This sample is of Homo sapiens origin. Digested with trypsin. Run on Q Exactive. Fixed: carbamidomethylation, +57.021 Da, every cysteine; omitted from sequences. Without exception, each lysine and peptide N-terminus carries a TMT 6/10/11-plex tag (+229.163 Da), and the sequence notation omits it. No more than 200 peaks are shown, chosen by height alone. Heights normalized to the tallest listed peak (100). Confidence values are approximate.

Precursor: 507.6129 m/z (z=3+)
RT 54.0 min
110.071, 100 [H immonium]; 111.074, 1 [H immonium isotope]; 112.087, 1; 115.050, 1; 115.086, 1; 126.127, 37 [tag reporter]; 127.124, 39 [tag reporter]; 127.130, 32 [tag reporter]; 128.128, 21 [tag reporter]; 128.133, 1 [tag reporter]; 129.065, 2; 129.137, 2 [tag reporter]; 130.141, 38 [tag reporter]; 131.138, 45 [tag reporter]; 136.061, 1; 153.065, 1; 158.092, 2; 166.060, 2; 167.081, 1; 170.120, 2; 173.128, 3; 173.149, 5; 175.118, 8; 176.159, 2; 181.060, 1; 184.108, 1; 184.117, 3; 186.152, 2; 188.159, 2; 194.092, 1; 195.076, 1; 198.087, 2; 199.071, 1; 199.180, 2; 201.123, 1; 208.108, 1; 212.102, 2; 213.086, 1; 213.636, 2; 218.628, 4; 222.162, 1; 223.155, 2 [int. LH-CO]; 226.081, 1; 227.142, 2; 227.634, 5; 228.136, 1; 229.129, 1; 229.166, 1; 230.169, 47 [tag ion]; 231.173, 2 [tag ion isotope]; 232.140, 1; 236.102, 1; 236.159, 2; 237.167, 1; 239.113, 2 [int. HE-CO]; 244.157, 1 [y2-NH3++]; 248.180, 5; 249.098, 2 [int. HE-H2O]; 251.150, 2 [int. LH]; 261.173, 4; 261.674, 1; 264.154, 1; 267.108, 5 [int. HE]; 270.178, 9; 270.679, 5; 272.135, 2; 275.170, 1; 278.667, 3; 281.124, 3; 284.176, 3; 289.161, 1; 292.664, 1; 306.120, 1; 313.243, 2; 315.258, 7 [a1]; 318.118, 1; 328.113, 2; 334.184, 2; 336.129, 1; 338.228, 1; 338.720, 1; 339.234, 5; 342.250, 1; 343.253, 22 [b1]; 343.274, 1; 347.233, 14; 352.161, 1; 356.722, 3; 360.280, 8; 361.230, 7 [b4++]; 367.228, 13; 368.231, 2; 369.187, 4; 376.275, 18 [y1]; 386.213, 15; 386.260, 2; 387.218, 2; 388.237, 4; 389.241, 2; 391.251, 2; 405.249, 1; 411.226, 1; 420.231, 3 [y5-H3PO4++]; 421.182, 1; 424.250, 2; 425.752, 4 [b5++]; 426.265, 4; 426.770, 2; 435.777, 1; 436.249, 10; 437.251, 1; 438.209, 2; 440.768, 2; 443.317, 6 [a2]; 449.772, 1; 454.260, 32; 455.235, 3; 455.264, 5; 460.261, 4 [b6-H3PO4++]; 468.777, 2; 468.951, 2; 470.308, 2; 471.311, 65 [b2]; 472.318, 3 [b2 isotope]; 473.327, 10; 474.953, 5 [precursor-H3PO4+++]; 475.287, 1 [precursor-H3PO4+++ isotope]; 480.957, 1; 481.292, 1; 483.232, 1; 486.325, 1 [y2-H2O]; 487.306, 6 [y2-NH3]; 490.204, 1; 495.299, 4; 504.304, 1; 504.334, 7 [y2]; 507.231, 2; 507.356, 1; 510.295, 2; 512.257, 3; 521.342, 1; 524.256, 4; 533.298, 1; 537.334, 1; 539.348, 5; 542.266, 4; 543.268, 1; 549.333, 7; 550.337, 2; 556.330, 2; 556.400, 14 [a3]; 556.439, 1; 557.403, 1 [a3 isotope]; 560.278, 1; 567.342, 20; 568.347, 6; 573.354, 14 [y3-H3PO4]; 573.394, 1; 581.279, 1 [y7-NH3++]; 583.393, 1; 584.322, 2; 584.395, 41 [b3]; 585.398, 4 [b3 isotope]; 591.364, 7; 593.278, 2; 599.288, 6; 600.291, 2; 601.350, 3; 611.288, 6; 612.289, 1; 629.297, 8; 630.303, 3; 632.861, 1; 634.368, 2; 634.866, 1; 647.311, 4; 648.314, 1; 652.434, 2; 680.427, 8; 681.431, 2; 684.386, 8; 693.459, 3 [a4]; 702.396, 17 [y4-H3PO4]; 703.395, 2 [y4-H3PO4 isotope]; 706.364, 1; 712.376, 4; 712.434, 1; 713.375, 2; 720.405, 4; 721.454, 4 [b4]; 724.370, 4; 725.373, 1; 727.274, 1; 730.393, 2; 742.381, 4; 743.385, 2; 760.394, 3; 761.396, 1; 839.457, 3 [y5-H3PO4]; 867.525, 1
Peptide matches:
1. LQLHES(ph)QK (99%)
Elemental formula: C58[13C]8H112N15[15N]2O21P; Theoretical neutral mass: 1519.8165 Da; Mass error: +0.2 ppm; Matched intensity: 58%; Source protein: Src substrate cortactin (CTTN, Q14247); Neutral mass: 1519.817 Da